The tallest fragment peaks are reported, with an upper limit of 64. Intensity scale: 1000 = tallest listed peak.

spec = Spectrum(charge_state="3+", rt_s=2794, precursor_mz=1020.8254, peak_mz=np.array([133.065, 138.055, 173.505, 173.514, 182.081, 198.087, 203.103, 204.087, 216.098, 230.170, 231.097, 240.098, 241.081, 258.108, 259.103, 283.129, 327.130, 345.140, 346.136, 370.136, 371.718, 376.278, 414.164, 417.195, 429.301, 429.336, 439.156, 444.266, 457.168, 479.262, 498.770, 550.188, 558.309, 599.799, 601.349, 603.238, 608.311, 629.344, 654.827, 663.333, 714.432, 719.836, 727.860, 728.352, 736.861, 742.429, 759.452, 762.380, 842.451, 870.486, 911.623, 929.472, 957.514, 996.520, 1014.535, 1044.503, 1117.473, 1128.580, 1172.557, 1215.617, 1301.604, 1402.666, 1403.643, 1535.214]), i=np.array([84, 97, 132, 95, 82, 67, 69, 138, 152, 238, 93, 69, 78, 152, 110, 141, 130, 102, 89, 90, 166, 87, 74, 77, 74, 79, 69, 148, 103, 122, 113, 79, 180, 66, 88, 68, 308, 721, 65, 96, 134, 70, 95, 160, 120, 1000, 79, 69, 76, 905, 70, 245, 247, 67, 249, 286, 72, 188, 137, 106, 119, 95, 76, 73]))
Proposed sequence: (+229.16)-VDNALQSGNSQESVTEQDSK(+229.16)DSTY (confident, 99%)
Modifications: a TMT 6/10/11-plex tag on the N-terminus and a TMT 6/10/11-plex tag on K20; Matched intensity: 67%; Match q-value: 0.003; Observed mass: 3059.454 Da; Specificity: one end was not made by the enzyme; Order not shown by the fragments: V1-D2, Q11-V14, K20-S22
Explained peaks: 182.081: y1, 283.129: y2, 842.451: y5, 929.472: y6, 1044.503: y7, 1172.557: y8, 1301.604: y9, 1402.666: y10, 444.266: b2, 558.309: b3, 629.344: b4, 742.429: b5, 870.486: b6, 957.514: b7, 1014.535: b8, 1128.580: b9, 1215.617: b10, 996.520: b8-18, 601.349: a4, 714.432: a5, 198.087: int QS-18, 203.103: int TE-28, 216.098: int QS, 231.097: int TE, 240.098: int QE-18, 258.108: int QE, 259.103: int SGN, 327.130: int SQE-18, 345.140: int SQE, 346.136: int SGNS, 417.195: int ESVT, 230.170: intact tag

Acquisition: The sample is from Homo sapiens. Proteolysis: trypsin. The peptide ions were fragmented by HCD; the mass spectrometer was LTQ Orbitrap.